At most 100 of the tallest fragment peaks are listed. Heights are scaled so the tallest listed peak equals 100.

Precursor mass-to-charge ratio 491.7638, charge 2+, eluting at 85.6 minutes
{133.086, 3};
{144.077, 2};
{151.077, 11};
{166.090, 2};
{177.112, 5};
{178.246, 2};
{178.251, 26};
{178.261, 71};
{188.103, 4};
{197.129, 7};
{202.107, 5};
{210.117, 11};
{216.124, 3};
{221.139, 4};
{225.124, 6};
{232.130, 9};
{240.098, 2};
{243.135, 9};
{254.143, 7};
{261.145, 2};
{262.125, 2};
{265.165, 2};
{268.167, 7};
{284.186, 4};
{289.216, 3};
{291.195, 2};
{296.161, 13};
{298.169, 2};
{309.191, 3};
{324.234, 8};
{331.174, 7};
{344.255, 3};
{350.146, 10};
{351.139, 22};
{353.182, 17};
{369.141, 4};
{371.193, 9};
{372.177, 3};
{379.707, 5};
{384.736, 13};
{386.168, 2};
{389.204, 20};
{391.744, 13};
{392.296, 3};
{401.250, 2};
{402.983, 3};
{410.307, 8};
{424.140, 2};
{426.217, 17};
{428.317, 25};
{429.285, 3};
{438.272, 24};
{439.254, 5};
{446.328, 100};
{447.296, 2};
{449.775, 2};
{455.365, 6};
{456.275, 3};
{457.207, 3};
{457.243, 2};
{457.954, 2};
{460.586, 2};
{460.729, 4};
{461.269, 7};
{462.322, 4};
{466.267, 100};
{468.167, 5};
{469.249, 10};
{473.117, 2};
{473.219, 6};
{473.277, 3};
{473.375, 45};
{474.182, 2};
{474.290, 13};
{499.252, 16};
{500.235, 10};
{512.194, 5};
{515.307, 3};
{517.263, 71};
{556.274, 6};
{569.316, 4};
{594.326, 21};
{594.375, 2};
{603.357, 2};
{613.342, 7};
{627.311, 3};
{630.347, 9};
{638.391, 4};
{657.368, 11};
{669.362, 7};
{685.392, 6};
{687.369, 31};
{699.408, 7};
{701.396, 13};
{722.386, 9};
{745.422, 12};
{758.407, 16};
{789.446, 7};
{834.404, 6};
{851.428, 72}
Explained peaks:
466.267: b5
851.428: b8
517.263: y4
687.369: y6
438.272: a5
594.326: b6
389.204: y3
353.182: b4
499.252: y4-H2O
758.407: y7
296.161: b3
500.235: y4-NH3
722.386: b7
630.347: y5
371.193: y3-H2O
243.135: y2-H2O
268.167: a3
669.362: y6-H2O
197.129: a2
225.124: b2
834.404: b8-NH3
372.177: y3-NH3
261.145: y2
386.168: int. QQE
Likeliest peptide: (pyro)-QLAGLQQEL
Probability correct: 0.99
Could also be: none found
PTMs: cyclisation to pyroglutamate on the N-terminus | Precursor mass error: -0.1 ppm | Backbone bonds with an ion: 7 of 8 | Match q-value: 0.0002 | Protein: SUN domain-containing protein 2 (SUN2, Q9UH99) | Observed mass: 981.513 Da

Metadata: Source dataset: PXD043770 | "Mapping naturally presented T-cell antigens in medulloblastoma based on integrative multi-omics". Species sampled: Homo sapiens. The sample: material: brain tumor tissue; clinical group: medulloblastoma; extract: HLA class I immunoprecipitation (W6/32). Protease digestion: not performed. The peptide ions were fragmented by CID; the mass spectrometer was Orbitrap Fusion Lumos.